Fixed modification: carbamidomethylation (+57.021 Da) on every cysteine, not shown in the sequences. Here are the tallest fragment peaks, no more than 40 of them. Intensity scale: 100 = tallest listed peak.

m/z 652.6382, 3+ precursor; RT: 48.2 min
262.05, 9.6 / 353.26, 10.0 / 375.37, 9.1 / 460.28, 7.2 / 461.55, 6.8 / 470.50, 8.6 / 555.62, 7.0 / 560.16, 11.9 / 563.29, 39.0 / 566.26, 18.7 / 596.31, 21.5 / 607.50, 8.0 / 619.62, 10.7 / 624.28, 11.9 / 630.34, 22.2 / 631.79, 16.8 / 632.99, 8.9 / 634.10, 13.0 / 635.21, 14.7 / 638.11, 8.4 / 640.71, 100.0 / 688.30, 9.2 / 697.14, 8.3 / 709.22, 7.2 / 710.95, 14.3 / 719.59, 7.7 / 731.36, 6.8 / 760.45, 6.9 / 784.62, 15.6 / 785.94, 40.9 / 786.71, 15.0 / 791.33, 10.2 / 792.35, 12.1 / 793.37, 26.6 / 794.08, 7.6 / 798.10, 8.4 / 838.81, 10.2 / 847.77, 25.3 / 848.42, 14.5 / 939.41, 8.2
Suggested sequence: EIQFNQAWM(+15.99)TQMGIDK
Estimated confidence: 0.99
Chemical formula: C85H130N22O27S2
Theoretical neutral mass: 1954.8917 Da
Mass error: +0.5 ppm
Matched intensity: 30%
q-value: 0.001
Measured neutral mass: 1954.893 Da
Ion assignments:
262.05, 9.6 "y2" / 353.26, 10.0 "b3-H2O" / 375.37, 9.1 "y3" / 460.28, 7.2 "?" / 461.55, 6.8 "?" / 470.50, 8.6 "y8++" / 555.62, 7.0 "?" / 560.16, 11.9 "?" / 563.29, 39.0 "y5" / 566.26, 18.7 "?" / 596.31, 21.5 "?" / 607.50, 8.0 "?" / 619.62, 10.7 "?" / 624.28, 11.9 "b10-H2O++" / 630.34, 22.2 "?" / 631.79, 16.8 "?" / 632.99, 8.9 "?" / 634.10, 13.0 "?" / 635.21, 14.7 "?" / 638.11, 8.4 "?" / 640.71, 100.0 "?" / 688.30, 9.2 "b11-H2O++" / 697.14, 8.3 "?" / 709.22, 7.2 "?" / 710.95, 14.3 "?" / 719.59, 7.7 "?" / 731.36, 6.8 "?" / 760.45, 6.9 "b6" / 784.62, 15.6 "?" / 785.94, 40.9 "?" / 786.71, 15.0 "?" / 791.33, 10.2 "b13++" / 792.35, 12.1 "y7" / 793.37, 26.6 "y13++" / 794.08, 7.6 "?" / 798.10, 8.4 "?" / 838.81, 10.2 "?" / 847.77, 25.3 "b14++" / 848.42, 14.5 "?" / 939.41, 8.2 "y8"

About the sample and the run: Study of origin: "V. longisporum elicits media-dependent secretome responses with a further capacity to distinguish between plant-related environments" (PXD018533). The sample comes from Verticillium longisporum. The sample: strain: Vl43; material: culture supernatant (exoproteome); medium: simulated xylem medium; time: 4 days in test medium after 4 days pre-culture. Digestion: trypsin. Spectra were acquired by CID fragmentation; the instrument was LTQ Orbitrap Velos. The fragment scans are low resolution (about ±0.5 m/z).